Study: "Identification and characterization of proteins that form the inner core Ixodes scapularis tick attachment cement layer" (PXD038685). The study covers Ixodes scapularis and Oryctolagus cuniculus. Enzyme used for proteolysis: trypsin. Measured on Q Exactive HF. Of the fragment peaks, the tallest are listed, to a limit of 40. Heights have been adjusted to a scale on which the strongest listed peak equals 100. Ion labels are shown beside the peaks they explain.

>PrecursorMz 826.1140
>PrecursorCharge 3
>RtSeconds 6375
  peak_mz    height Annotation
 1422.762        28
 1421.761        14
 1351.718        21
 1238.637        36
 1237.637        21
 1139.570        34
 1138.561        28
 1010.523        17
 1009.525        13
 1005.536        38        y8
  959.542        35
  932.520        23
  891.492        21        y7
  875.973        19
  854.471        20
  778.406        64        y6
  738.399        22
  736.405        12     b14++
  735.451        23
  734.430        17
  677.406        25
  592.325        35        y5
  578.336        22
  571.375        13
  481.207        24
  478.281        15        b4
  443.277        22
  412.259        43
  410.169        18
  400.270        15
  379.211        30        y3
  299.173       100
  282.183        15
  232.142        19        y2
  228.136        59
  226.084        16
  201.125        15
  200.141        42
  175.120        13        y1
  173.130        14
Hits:
1) LLNHVVGPQPGSTK(carb)NLWNVFGR 35%